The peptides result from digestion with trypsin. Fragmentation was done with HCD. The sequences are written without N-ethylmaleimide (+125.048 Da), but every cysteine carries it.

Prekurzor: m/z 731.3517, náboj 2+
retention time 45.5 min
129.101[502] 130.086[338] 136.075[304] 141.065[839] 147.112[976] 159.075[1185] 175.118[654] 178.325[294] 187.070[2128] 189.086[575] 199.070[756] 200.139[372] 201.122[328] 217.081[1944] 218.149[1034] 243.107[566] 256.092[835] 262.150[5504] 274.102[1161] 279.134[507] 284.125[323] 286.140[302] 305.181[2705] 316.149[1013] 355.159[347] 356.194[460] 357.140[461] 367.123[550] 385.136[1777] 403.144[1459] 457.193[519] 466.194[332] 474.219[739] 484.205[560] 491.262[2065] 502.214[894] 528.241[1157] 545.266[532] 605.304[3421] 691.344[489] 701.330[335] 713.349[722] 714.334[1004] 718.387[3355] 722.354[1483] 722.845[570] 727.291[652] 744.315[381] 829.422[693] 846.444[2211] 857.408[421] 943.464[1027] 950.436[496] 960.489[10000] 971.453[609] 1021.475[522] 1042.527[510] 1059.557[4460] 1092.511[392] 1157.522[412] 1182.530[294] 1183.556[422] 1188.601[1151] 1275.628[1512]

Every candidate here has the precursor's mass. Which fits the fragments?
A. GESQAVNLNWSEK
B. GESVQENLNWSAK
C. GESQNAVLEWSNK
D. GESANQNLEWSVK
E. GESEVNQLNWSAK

E fits best.

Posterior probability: 99%
Interpreted peaks:
y1: 147.112
y2: 218.149
y3: 305.181
y4: 491.262
y5: 605.304
y6: 718.387
y7: 846.444
y8: 960.489
y9: 1059.557
y10: 1188.601
y11: 1275.628
b2: 187.070
b3: 274.102
b4: 403.144
b5: 502.214
b7: 744.315
b8: 857.408
b9: 971.453
b10: 1157.522
y1-18: 129.101
y1-17: 130.086
y2-18: 200.139
y2-17: 201.122
y7-17: 829.422
y8-17: 943.464
y9-17: 1042.527
b3-18: 256.092
b4-18: 385.136
b5-18: 484.205
b7-17: 727.291
a2: 159.075
a5: 474.219
prec-18^2: 722.354
prec-17^2: 722.845
int. ES-28: 189.086
int. ES-18: 199.070
int. ES: 217.081
int. NQ: 243.107
int. SEV: 316.149
int. NQL: 356.194